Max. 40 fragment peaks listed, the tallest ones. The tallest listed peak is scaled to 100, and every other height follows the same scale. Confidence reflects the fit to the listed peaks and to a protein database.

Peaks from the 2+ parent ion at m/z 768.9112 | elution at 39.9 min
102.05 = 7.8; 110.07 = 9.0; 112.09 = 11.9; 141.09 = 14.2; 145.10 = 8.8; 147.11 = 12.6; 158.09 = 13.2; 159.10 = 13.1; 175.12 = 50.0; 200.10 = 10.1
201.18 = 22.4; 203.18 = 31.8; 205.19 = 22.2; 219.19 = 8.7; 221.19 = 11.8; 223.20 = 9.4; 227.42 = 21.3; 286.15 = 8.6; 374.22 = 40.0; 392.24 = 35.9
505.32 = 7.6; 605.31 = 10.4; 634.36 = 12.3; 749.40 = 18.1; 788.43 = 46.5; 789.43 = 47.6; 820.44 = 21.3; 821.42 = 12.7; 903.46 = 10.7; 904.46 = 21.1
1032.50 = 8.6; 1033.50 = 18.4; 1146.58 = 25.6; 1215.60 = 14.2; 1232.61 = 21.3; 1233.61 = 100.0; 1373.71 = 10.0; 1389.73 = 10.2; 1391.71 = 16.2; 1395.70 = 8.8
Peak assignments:
175.12: y1
374.22: y3
788.43: y7
903.46: y8
1032.50: y9
392.24: b1
505.32: b2
634.36: b3
749.40: b4
820.44: b5
158.09: y1-NH3
286.15: y2-NH3
102.05: imm(E)
112.09: imm(R-NH3)
789.43: y7 iso1
Leading candidate: [+304.2054]-SLEDALTEAQR (confidence 99%)
Monoisotopic mass: 1535.8098 Da
Share of listed intensity explained: 42%
Residues whose order the peaks leave open: L6-E8, A9-Q10

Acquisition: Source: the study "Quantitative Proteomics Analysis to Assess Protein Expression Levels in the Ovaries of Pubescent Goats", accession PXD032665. The sample analysed here came from Capra hircus. The sample: strain: Anhui white goat; material: ovary; itraq mix: prepubertal and pubertal ovaries. Protease for the digest: trypsin. Source instrument: Q Exactive HF.